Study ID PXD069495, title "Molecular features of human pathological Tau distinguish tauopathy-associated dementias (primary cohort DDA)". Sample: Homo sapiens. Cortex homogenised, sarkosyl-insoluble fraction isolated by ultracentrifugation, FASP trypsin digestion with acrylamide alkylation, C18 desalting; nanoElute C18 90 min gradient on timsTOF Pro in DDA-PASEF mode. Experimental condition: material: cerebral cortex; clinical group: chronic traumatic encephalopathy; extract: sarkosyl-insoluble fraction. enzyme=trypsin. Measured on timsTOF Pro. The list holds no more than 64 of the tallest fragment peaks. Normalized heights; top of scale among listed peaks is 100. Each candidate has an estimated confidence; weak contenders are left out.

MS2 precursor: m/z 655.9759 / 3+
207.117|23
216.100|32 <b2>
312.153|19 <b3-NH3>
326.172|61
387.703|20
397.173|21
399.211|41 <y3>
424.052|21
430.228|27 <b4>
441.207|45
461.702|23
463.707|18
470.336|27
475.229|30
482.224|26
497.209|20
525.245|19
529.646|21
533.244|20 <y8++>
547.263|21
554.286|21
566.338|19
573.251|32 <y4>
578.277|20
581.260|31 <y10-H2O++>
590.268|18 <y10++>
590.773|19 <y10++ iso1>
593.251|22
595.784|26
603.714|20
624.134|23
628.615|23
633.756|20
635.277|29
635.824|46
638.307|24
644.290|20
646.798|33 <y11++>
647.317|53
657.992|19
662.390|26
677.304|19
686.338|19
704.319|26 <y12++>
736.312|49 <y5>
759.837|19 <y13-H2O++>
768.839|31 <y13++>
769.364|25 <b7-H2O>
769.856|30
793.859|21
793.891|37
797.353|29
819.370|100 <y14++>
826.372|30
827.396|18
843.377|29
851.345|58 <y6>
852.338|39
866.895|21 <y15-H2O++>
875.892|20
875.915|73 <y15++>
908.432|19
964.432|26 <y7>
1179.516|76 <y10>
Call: SQLTEDLGGTLDYC[Propionamide]HSR
Chance of being right: 99%
Lower-ranked matches: none
Modifications: propionamide on C14; Molecular formula: C81H128N24O31S; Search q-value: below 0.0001; Source protein: Guanine nucleotide exchange factor DBS (MCF2L, O15068); Residues: 210-226; Precursor neutral mass: 1964.906 Da; Order not shown by the fragments: S1-Q2, H15-R17